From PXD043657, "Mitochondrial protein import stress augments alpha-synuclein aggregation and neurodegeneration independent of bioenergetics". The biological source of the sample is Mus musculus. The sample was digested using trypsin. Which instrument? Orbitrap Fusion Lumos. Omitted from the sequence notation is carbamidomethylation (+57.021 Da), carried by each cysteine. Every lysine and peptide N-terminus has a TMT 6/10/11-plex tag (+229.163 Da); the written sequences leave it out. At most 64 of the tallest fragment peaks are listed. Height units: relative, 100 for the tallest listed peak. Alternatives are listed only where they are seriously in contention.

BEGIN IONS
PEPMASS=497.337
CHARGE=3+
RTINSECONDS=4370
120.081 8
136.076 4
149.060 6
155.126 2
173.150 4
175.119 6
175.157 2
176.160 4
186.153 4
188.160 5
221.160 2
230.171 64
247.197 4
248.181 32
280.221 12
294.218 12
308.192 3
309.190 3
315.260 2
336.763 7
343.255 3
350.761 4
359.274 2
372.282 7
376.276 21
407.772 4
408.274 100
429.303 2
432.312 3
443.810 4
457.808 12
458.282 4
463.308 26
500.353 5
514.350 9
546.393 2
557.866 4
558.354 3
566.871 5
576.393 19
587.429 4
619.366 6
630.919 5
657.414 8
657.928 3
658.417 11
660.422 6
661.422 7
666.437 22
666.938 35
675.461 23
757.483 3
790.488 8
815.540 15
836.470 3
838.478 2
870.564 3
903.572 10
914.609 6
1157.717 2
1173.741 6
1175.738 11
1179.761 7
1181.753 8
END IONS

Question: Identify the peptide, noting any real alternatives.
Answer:
1. KLDVLSK (confident, 99%)

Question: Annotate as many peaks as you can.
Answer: y1 +K = 376.276 | y2 +S = 463.308 | y3 +L = 576.393 | y4 +V = 675.461 | y5 +D = 790.488 | y6 +L = 903.572 | b1 +K = 587.429 | b1²⁺ = 294.218 | b2²⁺ +L = 350.761 | b3 +D = 815.540 | b3²⁺ = 408.274 | b4 +V = 914.609 | b4²⁺ = 457.808 | b5²⁺ +L = 514.350 | b6²⁺ +S = 557.866 | cleaved tag = 230.171

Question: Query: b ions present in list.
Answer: b1, b2, b3, b4, b5 and b6.

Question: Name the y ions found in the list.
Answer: y1, y2, y3, y4, y5 and y6.

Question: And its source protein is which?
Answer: Ankyrin repeat domain 50 (Ankrd50, F7BE84), residues 351 to 357.